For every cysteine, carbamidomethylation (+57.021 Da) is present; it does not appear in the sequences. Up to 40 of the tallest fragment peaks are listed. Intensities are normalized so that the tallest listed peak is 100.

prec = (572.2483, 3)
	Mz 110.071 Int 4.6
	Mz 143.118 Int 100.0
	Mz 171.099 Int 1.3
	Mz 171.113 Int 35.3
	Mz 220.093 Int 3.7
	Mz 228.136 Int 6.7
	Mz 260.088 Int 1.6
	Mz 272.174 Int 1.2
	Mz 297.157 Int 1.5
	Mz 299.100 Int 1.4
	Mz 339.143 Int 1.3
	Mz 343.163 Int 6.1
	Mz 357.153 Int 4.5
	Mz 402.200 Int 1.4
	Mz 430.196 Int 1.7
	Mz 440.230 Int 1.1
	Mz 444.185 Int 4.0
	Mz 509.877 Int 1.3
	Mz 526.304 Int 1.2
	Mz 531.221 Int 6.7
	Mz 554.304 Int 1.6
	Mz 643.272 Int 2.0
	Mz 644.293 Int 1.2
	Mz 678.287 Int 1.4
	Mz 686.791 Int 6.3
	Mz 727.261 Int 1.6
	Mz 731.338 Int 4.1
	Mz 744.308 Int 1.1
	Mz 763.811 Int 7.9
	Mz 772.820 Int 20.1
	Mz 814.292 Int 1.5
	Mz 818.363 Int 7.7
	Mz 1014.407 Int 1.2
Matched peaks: 220.093 is y2; 357.153 is y3; 444.185 is y4; 531.221 is y5; 644.293 is y6; 731.338 is y7; 818.363 is y8; 643.272 is y13 2+; 686.791 is y14 2+; 744.308 is y15 2+; 772.820 is y16 2+; 171.113 is b2; 228.136 is b3; 343.163 is b4; 430.196 is b5; 339.143 is y3-H2O; 678.287 is y14-NH3 2+; 763.811 is y16-H2O 2+; 143.118 is a2; 402.200 is a5; 260.088 is int GDS; 110.071 is immonium H
Potential peptides:
1) GLGDSGSEGHSSLSSHSN | near certain
Calculated monoisotopic mass: 1713.7190 Da
Error: +2.4 ppm
Matched intensity: 94%
Backbone bonds with an ion: 11 of 17
Protein match: Disabled homolog 2-interacting protein (DAB2IP, Q5VWQ8)
Protein's organism: Homo sapiens
Measured neutral mass: 1713.723 Da
Order not shown by the fragments: G1-L2, G6-H10, S17-N18

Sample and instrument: Taxon: Homo sapiens. Fragmented by HCD.